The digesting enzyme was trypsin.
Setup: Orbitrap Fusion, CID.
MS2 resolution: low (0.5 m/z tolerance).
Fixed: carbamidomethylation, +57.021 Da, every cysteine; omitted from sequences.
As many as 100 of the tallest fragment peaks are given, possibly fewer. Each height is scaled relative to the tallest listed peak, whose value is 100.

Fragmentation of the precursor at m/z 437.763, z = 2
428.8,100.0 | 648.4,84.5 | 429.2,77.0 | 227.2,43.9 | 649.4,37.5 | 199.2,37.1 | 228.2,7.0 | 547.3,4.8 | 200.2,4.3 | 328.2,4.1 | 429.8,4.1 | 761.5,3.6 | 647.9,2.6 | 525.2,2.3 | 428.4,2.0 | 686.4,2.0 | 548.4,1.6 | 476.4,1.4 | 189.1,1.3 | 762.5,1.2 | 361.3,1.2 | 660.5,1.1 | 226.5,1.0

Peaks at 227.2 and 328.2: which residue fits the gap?
The observed gap, 101.0, agrees with the residue mass of threonine (T), 101.0.

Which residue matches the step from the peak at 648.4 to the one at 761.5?
The separation is 113.1, consistent with leucine or isoleucine (L/I) at residue mass 113.1.

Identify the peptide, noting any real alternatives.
{"LLTADLTK": 0.99}

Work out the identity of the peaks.
a2+	199.2
b2+	227.2
b3+	328.2
y3+	361.3
precursor-H2O++	428.8
y5+	547.3
y5+ isotope	548.4
y6+	648.4
y6+ isotope	649.4
y7+	761.5
y7+ isotope	762.5